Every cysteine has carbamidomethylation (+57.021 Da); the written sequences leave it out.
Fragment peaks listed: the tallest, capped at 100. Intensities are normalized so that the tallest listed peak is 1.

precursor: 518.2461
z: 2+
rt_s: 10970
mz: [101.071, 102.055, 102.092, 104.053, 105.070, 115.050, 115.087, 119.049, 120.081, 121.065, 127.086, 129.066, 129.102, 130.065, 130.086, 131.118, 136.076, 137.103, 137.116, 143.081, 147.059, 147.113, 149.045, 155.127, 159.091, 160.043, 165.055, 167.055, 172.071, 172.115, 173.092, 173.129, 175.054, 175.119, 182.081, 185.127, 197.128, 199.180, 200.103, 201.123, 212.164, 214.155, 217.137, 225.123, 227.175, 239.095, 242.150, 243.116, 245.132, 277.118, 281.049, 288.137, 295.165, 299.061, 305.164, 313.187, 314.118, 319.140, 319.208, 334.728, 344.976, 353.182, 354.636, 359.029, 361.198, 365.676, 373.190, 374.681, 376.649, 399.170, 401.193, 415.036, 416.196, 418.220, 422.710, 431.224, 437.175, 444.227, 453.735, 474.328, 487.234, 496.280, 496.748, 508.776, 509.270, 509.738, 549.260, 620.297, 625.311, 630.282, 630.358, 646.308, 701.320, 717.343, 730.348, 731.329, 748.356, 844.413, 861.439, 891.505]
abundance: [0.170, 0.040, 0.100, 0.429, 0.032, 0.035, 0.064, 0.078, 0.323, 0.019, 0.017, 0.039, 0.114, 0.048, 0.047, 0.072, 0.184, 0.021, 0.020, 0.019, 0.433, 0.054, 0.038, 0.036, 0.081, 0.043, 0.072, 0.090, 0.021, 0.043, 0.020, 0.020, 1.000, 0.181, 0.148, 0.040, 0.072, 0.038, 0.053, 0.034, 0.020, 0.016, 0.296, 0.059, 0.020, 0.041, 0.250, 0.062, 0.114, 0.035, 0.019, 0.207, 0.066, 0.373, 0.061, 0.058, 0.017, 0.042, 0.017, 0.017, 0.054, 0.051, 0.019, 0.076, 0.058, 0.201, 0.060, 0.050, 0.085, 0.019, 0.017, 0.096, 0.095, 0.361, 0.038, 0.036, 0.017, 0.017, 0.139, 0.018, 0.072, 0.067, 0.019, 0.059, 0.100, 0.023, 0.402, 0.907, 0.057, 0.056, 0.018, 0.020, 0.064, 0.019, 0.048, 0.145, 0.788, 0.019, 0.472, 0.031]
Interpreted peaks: 175.119 (y1) | 361.198 (y2) | 418.220 (y3) | 549.260 (y4) | 620.297 (y5) | 748.356 (y6) | 374.681 (y6(2+)) | 861.439 (y7) | 431.224 (y7(2+)) | 175.054 (b1) | 288.137 (b2) | 416.196 (b3) | 487.234 (b4) | 401.193 (y3-NH3) | 731.329 (y6-NH3) | 844.413 (y7-NH3) | 422.710 (y7-NH3(2+)) | 399.170 (b3-NH3) | 147.059 (a1) | 509.738 (parent-NH3(2+)) | 200.103 (int. QA) | 214.155 (int. LQ-CO) | 242.150 (int. LQ) | 313.187 (int. LQA) | 444.227 (int. LQAM) | 101.071 (Imm-Q) | 104.053 (Imm-M) | 159.091 (Imm-W)
Top hit: (+43.01)-MLQAMGWR [0.99]
Mods: carbamylation on the N-terminus | Molecular formula: C44H70N14O11S2 | Theoretical neutral mass: 1034.4790 Da | Mass error: -1.3 ppm | Matched intensity: 58% | Backbone bonds with an ion: 7 of 7 | Source protein: RNA-binding protein 5 (RBM5, P52756) | Position in protein: 750-757 | Precursor neutral mass: 1034.478 Da

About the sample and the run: Sample organism: Homo sapiens. Sample conditions: material: cells; strain: 143B.TK- and its rho0 derivative (mixed); method: SILAC labelling, Q Exactive; silac mix: rho0 cells versus parental 143B.TK- cells. The proteins had been digested by trypsin. Fragment ions were generated by HCD.